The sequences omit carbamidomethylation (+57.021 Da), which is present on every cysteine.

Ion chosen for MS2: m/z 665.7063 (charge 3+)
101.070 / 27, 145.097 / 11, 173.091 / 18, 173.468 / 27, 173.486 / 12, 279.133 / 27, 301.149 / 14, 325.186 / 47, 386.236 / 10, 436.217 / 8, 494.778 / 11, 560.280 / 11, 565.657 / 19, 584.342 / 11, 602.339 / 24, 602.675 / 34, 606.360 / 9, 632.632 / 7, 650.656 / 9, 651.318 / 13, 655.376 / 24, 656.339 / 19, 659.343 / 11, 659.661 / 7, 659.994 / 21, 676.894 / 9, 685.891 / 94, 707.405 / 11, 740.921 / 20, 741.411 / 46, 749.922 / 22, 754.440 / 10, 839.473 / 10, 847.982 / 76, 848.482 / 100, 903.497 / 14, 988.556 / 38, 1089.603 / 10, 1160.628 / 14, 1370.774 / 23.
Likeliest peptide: TAQPVQPIATPHVAPTPAAK [almost certain, 99%]
Modifications: none; Theoretical neutral mass: 1994.0949 Da; Error: +1.1 ppm; Stretches of unproven order: T1-A2, P4-V5, P7-I8, P11-H12, P15-T16, A18-K20
Matched peaks:
101.070 / 27 [imm(Q)], 145.097 / 11 [y3²⁺], 173.091 / 18 [b2], 173.468 / 27 [?], 173.486 / 12 [?], 279.133 / 27 [?], 301.149 / 14 [b3], 325.186 / 47 [int. QPV], 386.236 / 10 [y4], 436.217 / 8 [?], 494.778 / 11 [y10²⁺], 560.280 / 11 [?], 565.657 / 19 [y17³⁺], 584.342 / 11 [y6], 602.339 / 24 [?], 602.675 / 34 [?], 606.360 / 9 [int. PVQPIA], 632.632 / 7 [?], 650.656 / 9 [?], 651.318 / 13 [?], 655.376 / 24 [y7], 656.339 / 19 [?], 659.343 / 11 [?], 659.661 / 7 [?], 659.994 / 21 [?], 676.894 / 9 [y14-H2O²⁺], 685.891 / 94 [y14²⁺], 707.405 / 11 [?], 740.921 / 20 [y15-H2O²⁺], 741.411 / 46 [y15-NH3²⁺], 749.922 / 22 [y15²⁺], 754.440 / 10 [y8], 839.473 / 10 [y17-NH3²⁺], 847.982 / 76 [y17²⁺], 848.482 / 100 [y17²⁺ M+1], 903.497 / 14 [y18-NH3²⁺], 988.556 / 38 [y10], 1089.603 / 10 [y11], 1160.628 / 14 [y12], 1370.774 / 23 [y14].

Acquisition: The sample was sourced from Schizosaccharomyces japonicus. Recorded for this sample: material: vegetative cells; genotype: Pab2-TurboID fusion; treatment: bait: Pab2-TurboID proximity labeling; extract: streptavidin enrichment of biotinylated proteins. Digested with trypsin. The spectra come from Orbitrap Fusion, and fragmentation was by HCD.